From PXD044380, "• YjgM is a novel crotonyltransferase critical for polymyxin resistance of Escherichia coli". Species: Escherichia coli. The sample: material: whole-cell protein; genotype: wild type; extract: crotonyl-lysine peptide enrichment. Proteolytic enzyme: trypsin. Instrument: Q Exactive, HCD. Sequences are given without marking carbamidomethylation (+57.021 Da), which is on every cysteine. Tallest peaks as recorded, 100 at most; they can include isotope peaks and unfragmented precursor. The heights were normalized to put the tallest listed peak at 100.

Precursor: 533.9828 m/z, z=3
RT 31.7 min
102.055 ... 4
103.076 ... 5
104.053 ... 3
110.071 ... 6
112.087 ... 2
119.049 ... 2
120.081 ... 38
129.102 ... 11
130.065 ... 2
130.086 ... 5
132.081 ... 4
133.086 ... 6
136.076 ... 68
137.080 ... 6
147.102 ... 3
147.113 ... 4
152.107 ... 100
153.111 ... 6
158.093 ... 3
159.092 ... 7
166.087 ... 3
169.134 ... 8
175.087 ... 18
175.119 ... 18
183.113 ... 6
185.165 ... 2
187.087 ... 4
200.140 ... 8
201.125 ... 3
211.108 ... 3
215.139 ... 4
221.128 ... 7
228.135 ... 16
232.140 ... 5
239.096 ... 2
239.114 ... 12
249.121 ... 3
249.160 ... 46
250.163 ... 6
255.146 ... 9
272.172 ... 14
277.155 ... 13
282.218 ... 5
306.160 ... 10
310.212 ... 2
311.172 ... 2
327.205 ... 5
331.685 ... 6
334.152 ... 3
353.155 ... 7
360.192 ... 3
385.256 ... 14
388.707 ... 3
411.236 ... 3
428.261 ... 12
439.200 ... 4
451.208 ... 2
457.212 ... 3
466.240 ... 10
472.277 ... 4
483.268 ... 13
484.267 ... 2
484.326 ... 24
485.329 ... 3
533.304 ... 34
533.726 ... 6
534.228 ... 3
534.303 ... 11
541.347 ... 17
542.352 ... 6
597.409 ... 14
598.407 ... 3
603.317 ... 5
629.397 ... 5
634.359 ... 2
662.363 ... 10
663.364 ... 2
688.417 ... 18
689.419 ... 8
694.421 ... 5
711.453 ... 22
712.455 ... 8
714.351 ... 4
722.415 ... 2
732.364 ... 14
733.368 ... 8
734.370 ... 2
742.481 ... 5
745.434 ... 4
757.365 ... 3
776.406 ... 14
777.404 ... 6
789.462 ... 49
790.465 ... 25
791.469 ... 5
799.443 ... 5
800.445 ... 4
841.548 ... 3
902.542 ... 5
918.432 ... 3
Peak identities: 175.12: y1 | 272.17: y2 | 385.26: y3 | 484.33: y4 | 597.41: y5 | 711.45: y6 | 239.11: b2 | 353.16: b3 | 466.24: b4 | 662.36: b5 | 331.69: b5++ | 776.41: b6 | 388.71: b6++ | 158.09: y1-NH3 | 255.15: y2-NH3 | 694.42: y6-NH3 | 310.21: internal VIP | 327.21: internal NLV | 110.07: imm(H) | 112.09: imm(R-NH3) | 485.33: y4 13C | 663.36: b5 13C | 712.46: y6 13C | 777.40: b6 13C
Best hit: THNLK[Crotonyl]NINLVIPR
Confidence in the match: very high, 99%
PTMs: crotonylation on K5; Molecular formula: C72H122N22O19; Theoretical neutral mass: 1598.9257 Da; Error: +0.6 ppm; Explained intensity: 22%; Bond coverage: 11 of 12; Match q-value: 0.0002; From protein: UvrABC system protein A (uvrA, Q8X5U9)